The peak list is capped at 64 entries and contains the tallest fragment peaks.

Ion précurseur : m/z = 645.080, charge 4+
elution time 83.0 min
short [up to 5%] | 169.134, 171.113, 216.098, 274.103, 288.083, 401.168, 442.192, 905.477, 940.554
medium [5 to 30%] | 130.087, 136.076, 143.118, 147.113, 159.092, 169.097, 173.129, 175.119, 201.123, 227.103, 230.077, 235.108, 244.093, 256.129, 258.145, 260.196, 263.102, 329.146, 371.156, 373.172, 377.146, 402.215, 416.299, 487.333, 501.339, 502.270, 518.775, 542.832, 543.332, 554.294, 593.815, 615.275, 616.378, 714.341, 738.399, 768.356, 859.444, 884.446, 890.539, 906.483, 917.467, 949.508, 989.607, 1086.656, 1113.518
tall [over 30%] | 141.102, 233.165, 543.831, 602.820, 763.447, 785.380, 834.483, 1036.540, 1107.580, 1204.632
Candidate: NENKEVAVNDFLPASDAFEAIKR (very strong)
Mods: none
Monoisotopic mass: 2576.2871 Da
Explained intensity: 75%
Bond coverage: 16 of 22
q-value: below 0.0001
Organism: Cajanus cajan
Precursor neutral mass: 2576.291 Da
Order taken from the database: N1-E2, N3-E5, N9-D10, F11-L12, I21-K22
Ion assignments: int(PA-28) (141.102); int(VA-28) (143.118); int(PA) (169.097); int(VA) (171.113); y1 (175.119); a2 (216.098); int(ND) (230.077); b4-17^2 (235.108); b2 (244.093); int(PAS) (256.129); int(KE) (258.145); int(DF) (263.102); int(ASD) (274.103); int(VND) (329.146); int(PASD) (371.156); int(NDF) (377.146); y11^3 (402.215); y3 (416.299); int(PASDA) (442.192); y4 (487.333); y9^2 (518.775); y10^2 (554.294); y11-18^2 (593.815); y11^2 (602.820); b5 (615.275); y5 (616.378); b6 (714.341); y6 (763.447); b7-17 (768.356); b7 (785.380); y7 (834.483); b8 (884.446); y8 (949.508); y9 (1036.540); y10 (1107.580); b10 (1113.518); y11 (1204.632)

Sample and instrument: Organism of origin: Cajanus cajan. Recorded for this sample: material: leaf. Proteolytic enzyme: trypsin. Instrument = Q Exactive HF.